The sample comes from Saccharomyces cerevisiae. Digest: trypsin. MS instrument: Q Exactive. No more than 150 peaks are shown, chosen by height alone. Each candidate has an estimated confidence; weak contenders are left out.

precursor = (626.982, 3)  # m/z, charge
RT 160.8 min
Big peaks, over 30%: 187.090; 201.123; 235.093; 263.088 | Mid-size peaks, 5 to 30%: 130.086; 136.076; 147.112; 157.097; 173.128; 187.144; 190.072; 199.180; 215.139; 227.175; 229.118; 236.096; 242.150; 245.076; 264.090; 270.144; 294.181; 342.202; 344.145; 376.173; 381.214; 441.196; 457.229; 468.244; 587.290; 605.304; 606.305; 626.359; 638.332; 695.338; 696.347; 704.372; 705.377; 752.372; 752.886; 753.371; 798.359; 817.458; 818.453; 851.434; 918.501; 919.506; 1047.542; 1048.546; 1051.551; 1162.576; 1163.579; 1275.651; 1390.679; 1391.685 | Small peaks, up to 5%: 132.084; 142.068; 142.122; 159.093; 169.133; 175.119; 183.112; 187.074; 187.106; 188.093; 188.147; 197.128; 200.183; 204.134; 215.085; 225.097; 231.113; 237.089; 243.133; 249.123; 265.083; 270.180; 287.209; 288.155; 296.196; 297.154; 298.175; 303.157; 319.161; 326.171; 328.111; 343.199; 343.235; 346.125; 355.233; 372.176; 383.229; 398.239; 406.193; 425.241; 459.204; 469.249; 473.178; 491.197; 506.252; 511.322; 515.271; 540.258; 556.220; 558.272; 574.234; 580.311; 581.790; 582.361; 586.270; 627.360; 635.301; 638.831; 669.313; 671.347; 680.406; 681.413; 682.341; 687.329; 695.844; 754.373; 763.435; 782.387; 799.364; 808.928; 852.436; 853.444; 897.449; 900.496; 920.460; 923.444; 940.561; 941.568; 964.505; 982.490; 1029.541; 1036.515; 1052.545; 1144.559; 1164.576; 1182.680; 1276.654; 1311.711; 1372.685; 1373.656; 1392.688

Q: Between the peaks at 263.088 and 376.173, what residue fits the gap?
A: Taking the difference yields 113.085, in agreement with leucine or isoleucine (L/I), residue mass 113.084.

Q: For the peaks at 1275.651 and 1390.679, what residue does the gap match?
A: Subtraction gives 115.028, which matches the residue mass of aspartate (D) (115.027).

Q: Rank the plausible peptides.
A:
#1 C(mmts)LILDLDETLVHSSFK (prob. 99%)

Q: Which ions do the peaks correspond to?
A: y1-NH3 130.086; y1 147.112; int. TL-CO 187.144; int. TL-CO isotope 188.147; int. TL-H2O 197.128; int. LI-CO 199.180; int. LI-CO isotope 200.183; int. LD-CO 201.123; int. TL 215.139; int. HS 225.097; int. LI 227.175; int. LD 229.118; a2 235.093; a2 isotope 236.096; b2-H2O 245.076; b2 263.088; b2 isotope 264.090; y2 294.181; y5++ 303.157; int. DET-H2O 328.111; int. ILD 342.202; int. DLD 344.145; int. DET 346.125; b3 376.173; y3 381.214; int. LDLD 457.229; int. LDET 459.204; y4 468.244; y4 isotope 469.249; y9-H2O++ 515.271; y10++ 581.790; b5-H2O 586.270; y5-H2O 587.290; y5 605.304; y5 isotope 606.305; y11++ 638.332; y11++ isotope 638.831; y12-NH3++ 687.329; y6 704.372; y6 isotope 705.377; y14++ 808.928; y7 817.458; y8-H2O 900.496; y8 918.501; y8 isotope 919.506; y9-H2O 1029.541; y9 1047.542; y9 isotope 1048.546; y10-H2O 1144.559; y10 1162.576; y10 isotope 1163.579; y10 2nd isotope 1164.576; y11 1275.651; y11 isotope 1276.654; y12-H2O 1372.685; y12-NH3 1373.656; y12 1390.679; y12 isotope 1391.685; y12 2nd isotope 1392.688

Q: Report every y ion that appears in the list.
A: y1, y2, y3, y4, y5, y6, y7, y8, y9, y10, y11, y12 and y14.

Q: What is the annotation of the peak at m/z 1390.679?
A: The peak at m/z 1390.679 is y12: the last 12 residues (DLDETLVHSSFK), charge 1+.

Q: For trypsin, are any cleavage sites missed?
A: Count: 0.

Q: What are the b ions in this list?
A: b2 and b3.